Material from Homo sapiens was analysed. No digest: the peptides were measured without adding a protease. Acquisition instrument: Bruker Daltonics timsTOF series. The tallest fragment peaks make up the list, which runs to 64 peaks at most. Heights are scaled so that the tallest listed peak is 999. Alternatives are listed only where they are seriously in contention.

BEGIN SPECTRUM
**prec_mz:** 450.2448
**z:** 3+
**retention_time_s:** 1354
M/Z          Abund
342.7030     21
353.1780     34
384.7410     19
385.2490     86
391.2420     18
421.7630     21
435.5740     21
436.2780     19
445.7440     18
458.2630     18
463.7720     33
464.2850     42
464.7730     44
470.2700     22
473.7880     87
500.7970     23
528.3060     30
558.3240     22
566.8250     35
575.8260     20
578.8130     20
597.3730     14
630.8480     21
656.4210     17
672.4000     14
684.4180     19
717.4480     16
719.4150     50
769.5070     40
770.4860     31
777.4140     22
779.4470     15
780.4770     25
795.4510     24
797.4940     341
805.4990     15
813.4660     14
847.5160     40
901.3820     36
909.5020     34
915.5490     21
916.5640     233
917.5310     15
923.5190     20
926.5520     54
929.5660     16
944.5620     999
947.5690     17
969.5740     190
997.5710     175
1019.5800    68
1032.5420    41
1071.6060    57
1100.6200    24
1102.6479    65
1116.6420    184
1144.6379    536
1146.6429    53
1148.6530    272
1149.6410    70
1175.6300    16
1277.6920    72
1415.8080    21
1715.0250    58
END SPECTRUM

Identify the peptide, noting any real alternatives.
AEPKRKSSLFW
Confidence in the match: 99%

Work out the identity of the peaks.
ion	m/z
y7	923.5190
y9	1148.6530
y10	1277.6920
b9	997.5710
b10	1144.6379
y10-NH3++	630.8480
b7-H2O	779.4470
a9	969.5740
a10	1116.6420
PKRKS internal	597.3730
PKRKSS internal	684.4180
y9 13C	1149.6410

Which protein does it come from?
Spermatogenesis-associated protein 13 (SPATA13, Q96N96), residues 631 to 641.

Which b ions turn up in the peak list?
b9 and b10.

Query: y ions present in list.
y7, y9 and y10.